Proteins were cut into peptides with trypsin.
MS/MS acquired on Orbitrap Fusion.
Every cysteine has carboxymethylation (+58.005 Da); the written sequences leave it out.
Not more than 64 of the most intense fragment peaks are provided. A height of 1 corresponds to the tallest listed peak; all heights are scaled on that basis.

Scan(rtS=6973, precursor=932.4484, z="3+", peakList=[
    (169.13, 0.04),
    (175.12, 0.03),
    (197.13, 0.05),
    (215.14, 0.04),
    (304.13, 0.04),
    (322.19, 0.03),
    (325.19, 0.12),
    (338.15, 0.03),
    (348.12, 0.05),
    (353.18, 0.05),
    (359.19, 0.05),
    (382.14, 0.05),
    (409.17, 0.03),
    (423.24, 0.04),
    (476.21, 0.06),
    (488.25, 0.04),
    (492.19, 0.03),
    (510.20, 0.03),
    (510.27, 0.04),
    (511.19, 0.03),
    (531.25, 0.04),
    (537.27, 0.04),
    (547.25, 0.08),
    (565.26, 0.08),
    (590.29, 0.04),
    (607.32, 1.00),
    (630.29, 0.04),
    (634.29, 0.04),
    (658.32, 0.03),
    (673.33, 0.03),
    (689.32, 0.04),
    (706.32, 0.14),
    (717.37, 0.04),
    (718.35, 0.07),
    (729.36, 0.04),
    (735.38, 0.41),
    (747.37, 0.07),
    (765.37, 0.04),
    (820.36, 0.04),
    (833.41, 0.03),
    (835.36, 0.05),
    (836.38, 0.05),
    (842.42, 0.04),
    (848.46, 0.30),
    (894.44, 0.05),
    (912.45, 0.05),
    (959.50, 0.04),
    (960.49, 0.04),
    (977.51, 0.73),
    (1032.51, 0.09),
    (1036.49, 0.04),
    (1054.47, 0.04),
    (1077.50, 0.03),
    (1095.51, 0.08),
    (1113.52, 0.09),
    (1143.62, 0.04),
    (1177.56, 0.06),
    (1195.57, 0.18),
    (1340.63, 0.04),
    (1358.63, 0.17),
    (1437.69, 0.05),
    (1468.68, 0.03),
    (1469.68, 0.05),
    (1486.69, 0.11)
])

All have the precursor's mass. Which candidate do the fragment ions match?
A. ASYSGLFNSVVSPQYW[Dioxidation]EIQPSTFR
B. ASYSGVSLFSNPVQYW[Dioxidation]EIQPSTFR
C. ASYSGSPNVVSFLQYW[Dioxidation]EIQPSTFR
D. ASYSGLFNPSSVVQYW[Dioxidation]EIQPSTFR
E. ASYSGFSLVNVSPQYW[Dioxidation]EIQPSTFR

Choice B, ASYSGVSLFSNPVQYW[Dioxidation]EIQPSTFR.

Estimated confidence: 90%
Peak annotations:
169.13 → int PV-CO
175.12 → y1
197.13 → int PV
304.13 → b3-H2O
322.19 → y2
325.19 → int PVQ
348.12 → int W[Dioxidation]E
359.19 → y6-H2O^2
382.14 → int YW[Dioxidation]
409.17 → b4
423.24 → y3
488.25 → int PVQY
510.20 → int QYW[Dioxidation]
510.27 → y4
537.27 → a6
547.25 → b6-H2O
565.26 → b6
590.29 → y5-NH3
607.32 → y5
634.29 → b7-H2O
706.32 → int PVQYW[Dioxidation]
717.37 → y6-H2O
718.35 → y6-NH3
735.38 → y6
747.37 → b8-H2O
765.37 → b8
835.36 → int PVQYW[Dioxidation]E
848.46 → y7
894.44 → b9-H2O
912.45 → b9
959.50 → y8-H2O
960.49 → y8-H2O iso1
977.51 → y8
1095.51 → b11-H2O
1113.52 → b11
1177.56 → y9-H2O
1195.57 → y9
1340.63 → y10-H2O
1358.63 → y10
1437.69 → b14
1468.68 → y11-H2O
1469.68 → y11-NH3
1486.69 → y11